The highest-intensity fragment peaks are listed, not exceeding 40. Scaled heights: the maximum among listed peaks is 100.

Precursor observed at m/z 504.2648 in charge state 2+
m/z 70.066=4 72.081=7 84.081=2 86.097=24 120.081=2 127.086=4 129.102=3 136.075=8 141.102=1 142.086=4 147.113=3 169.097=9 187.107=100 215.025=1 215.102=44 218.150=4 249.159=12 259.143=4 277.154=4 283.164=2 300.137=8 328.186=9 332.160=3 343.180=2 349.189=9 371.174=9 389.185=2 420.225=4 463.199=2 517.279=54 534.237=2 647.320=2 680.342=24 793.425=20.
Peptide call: DVLYPAMAK, high, 99%
PTMs: none; Mass error: -0.7 ppm; Intensity explained: 95%; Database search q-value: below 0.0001; Organism: Nasonia vitripennis; Precursor neutral mass: 1006.515 Da
Fragment assignments: 147.113 [y1]; 218.150 [y2]; 349.189 [y3]; 420.225 [y4]; 517.279 [y5]; 259.143 [y5++]; 680.342 [y6]; 793.425 [y7]; 215.102 [b2]; 328.186 [b3]; 129.102 [y1-H2O]; 332.160 [y3-NH3]; 187.107 [a2]; 141.102 [int. PA-CO]; 169.097 [int. PA]; 249.159 [int. LY-CO]; 277.154 [int. LY]; 300.137 [int. PAM]; 371.174 [int. PAMA]; 463.199 [int. YPAM]; 70.066 [P immonium]; 72.081 [V immonium]; 84.081 [K-NH3 immonium]; 86.097 [L/I immonium]; 136.075 [Y immonium]

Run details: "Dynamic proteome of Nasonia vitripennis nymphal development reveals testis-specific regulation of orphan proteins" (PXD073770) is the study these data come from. Derived from Nasonia vitripennis. Enzyme used for proteolysis: trypsin. Instrument for these spectra: Q Exactive HF.